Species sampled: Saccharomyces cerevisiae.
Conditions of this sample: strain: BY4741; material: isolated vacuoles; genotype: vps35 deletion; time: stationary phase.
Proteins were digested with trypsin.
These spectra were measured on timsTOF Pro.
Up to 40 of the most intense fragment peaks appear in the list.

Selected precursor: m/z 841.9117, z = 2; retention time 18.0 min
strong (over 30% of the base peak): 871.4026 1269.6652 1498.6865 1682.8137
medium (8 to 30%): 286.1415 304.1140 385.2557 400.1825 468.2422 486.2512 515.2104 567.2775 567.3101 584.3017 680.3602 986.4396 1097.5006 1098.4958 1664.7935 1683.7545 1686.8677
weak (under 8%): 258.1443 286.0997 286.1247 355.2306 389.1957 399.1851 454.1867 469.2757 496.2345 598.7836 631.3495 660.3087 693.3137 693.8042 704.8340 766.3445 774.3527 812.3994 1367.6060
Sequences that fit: {"ALIGNDLDPNC(cam)DPLR": "99%"}
Modifications: carbamidomethylation on C11
Molecular formula: C70H115N21O25S
Error: -0.3 ppm
Share of listed intensity explained: 56%
Cleavages seen: 10 of 14
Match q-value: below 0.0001
Protein match: Phospholipid-transporting ATPase accessory subunit CRF1 (YNR048W, P53740)
Residues: 169-183
Protein's organism: Saccharomyces cerevisiae
Neutral mass: 1681.809 Da
Stretches of unproven order: A1-L2, C11-D12, P13-R15
Ions assigned: 1682.8137 -> parent | 871.4026 -> y7 | 1498.6865 -> y13 | 385.2557 -> y3 | 584.3017 -> b6 | 680.3602 -> b7-NH3 | 400.1825 -> internal IGND | 986.4396 -> y8 | 567.2775 -> b6-NH3 | 693.3137 -> y12(2+) | 469.2757 -> b5 | 1367.6060 -> y12-H2O | 812.3994 -> b8 | 355.2306 -> b4 | 660.3087 -> y5 | 774.3527 -> y6